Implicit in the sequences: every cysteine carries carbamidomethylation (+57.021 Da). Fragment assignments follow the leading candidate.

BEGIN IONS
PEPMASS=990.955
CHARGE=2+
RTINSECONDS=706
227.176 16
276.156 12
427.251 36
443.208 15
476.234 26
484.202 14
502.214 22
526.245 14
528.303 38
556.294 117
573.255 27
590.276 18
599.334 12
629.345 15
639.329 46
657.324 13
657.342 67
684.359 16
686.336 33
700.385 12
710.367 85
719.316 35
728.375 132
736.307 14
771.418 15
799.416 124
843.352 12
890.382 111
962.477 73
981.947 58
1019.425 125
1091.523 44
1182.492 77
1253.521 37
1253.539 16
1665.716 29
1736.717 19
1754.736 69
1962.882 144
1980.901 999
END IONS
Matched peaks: 227.176 b2; 276.156 y2; 427.251 b4; 476.234 y4; 528.303 a5; 556.294 b5; 573.255 y5-NH3; 590.276 y5; 629.345 a6; 639.329 b6-H2O; 657.342 b6; 700.385 a7; 710.367 b7-H2O; 719.316 y6; 728.375 b7; 771.418 a8; 799.416 b8; 890.382 y8; 962.477 b9; 981.947 precursor-H2O++; 1019.425 y9; 1091.523 b10; 1182.492 y10; 1253.521 y11; 1736.717 y16-H2O; 1754.736 y16; 1980.901 precursor
Best match: ILAEETAAYEGNENEAEK (prob. 99%)
Theoretical neutral mass: 1979.8960 Da
Intensity explained: 87%
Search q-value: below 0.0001
Source protein: 1,3-beta-glucan synthase component FKS1 (FKS1, P38631)
Location: 893-910
Neutral mass: 1979.895 Da
Stretches of unproven order: A3-E4, G11-N12, E15-A16, E17-K18

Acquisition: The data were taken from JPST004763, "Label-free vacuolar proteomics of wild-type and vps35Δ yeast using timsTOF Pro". Source organism: Saccharomyces cerevisiae. Recorded for this sample: strain: BY4741; material: isolated vacuoles; genotype: vps35 deletion; time: stationary phase. enzyme=trypsin. MS instrument: timsTOF Pro.